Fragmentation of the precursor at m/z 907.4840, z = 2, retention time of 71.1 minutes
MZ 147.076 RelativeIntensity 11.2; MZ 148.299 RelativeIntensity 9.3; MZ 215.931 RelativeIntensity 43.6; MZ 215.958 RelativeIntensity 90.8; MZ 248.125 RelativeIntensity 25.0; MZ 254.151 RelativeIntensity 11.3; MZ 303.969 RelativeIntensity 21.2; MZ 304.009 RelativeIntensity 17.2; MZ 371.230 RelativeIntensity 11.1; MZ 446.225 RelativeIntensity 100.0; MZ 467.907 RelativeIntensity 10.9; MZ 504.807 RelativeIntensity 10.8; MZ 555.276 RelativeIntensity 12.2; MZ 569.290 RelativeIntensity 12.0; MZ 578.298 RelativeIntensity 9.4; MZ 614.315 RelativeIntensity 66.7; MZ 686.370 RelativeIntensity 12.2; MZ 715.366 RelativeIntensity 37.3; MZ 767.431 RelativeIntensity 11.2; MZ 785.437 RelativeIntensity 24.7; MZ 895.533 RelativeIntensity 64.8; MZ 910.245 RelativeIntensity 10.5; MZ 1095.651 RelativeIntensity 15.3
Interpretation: LSAVVSEVVSQTPAPTTQ [90%]
Formula: C78H132N20O29 | Error: +3.6 ppm | Bonds covered: 8 of 17 | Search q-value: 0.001 | Measured neutral mass: 1812.953 Da
Annotation: y1 = 147.076; y2 = 248.125; y4 = 446.225; y6 = 614.315; y7 = 715.366; b4 = 371.230; b7 = 686.370; b8 = 785.437; b3-H2O = 254.151; b8-H2O = 767.431

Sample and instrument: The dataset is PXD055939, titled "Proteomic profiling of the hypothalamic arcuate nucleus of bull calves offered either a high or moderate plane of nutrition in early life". The origin of the sample is Bos taurus. Experimental condition: material: hypothalamic arcuate nucleus. Protease for the digest: trypsin. Precursors were fragmented using HCD; instrument: Q Exactive HF.